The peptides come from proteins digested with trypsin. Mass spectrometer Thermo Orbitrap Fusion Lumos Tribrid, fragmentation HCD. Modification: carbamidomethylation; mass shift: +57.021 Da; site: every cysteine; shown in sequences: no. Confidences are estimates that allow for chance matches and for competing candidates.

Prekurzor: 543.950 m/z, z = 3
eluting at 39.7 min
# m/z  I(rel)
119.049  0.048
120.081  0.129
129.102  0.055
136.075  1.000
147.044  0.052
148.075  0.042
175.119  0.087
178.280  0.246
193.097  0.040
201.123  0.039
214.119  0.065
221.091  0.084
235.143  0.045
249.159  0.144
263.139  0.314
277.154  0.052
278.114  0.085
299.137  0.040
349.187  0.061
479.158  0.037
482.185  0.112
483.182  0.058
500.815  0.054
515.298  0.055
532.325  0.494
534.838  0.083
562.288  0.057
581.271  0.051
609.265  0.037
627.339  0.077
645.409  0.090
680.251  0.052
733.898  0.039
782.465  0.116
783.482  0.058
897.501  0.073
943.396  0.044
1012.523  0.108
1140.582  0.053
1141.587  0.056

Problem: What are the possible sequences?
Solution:
1) YGGVIQDDHIPFLR - confident

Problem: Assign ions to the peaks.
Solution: 120.081 [immonium F] | 136.075 [immonium Y] | 175.119 [y1] | 193.097 [a2] | 214.119 [internal GGV] | 221.091 [b2] | 278.114 [b3] | 515.298 [y4-NH3] | 532.325 [y4] | 562.288 [y9-NH3++] | 627.339 [y10++] | 645.409 [y5] | 733.898 [y13++] | 782.465 [y6] | 897.501 [y7] | 1012.523 [y8] | 1140.582 [y9] | 1141.587 [y9 isotope]

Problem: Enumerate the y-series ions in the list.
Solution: y1, y4, y5, y6, y7, y8, y9, y10 and y13.